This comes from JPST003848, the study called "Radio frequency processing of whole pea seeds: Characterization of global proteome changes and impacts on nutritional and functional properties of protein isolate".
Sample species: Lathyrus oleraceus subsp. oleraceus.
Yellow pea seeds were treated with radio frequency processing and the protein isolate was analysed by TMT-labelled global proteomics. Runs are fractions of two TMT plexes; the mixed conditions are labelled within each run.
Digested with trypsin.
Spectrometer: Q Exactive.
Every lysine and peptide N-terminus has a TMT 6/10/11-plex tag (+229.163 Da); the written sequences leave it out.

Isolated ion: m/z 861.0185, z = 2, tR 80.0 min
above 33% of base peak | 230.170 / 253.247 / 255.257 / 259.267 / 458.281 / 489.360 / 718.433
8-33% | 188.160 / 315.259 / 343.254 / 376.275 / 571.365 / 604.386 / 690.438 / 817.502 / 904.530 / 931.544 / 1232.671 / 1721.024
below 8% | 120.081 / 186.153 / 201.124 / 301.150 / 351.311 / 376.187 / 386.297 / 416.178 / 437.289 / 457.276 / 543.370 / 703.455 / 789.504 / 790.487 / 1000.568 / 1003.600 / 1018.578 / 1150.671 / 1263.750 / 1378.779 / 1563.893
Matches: {"LDLFVNSVDLK": "50%", "LDIFVNSVDIK": "50%"}
I/L variants: identical fragment masses.
Observed mass: 1720.022 Da
Peak labels (top candidate):
458.281: b2
230.170: tag ion
489.360: y2
718.433: b4
571.365: b3
376.275: y1
817.502: b5
343.254: b1
315.259: a1
1232.671: b9
604.386: y3
690.438: a4
931.544: b6
1721.024: parent
904.530: y6
543.370: a3
790.487: y5
1018.578: b7
1003.600: y7
120.081: immonium F
1263.750: y9
1000.568: b7-H2O
789.504: a5
376.187: internal DLF
1150.671: y8
703.455: y4
301.150: internal VNS
1378.779: y10
416.178: internal NSVD